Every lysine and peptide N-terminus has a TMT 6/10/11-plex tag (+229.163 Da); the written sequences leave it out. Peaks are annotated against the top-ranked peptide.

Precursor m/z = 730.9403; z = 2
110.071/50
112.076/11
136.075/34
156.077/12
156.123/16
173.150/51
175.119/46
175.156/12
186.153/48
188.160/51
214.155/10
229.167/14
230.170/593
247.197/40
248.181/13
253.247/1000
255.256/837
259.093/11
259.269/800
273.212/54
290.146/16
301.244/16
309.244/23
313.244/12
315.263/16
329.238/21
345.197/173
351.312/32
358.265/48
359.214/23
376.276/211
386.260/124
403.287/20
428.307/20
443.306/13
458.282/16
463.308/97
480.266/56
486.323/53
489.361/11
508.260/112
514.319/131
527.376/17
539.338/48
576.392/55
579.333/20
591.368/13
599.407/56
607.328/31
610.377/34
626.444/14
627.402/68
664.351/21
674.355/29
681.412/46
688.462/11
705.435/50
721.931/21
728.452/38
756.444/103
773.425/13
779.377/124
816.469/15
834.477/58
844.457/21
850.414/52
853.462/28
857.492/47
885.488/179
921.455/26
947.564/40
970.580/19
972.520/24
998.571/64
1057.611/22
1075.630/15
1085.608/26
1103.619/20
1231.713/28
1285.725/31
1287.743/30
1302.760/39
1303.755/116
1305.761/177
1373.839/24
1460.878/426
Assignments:
ion	m/z
y1 +K	376.276
y2 +S	463.308
y3 +L	576.392
y4 +E	705.435
y5 +E	834.477
y6 +L	947.564
y7 +Q	1075.630
b3 +RQL	627.402
b4 +E	756.444
b5 +E	885.488
b6 +L	998.571
b7 +S	1085.608
y1-H2O	358.265
y5-H2O	816.469
y7-H2O	1057.611
b3-NH3	610.377
p-H2O^2	721.931
p	1460.878
tag ion	230.170
Likeliest peptide: RQLEELSK
Confidence in the match: fairly confident
Elemental formula: C58[13C]8H115N15[15N]2O19
Calculated mass: 1459.8764 Da
Precursor error: -7.1 ppm
Bond coverage: 7 of 7
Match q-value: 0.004
Protein match: Vicilin, 14 kDa component (P02856)
Location: 18-25
Species: Pisum sativum
Precursor neutral mass: 1459.866 Da
Order not fixed by the main ion series: none

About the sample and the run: Sample: Lathyrus oleraceus subsp. oleraceus. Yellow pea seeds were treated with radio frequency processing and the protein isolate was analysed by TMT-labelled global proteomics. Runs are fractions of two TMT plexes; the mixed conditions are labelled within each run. Sample conditions: material: seed protein isolate. Protein cleavage by trypsin. The measurements were made on Q Exactive.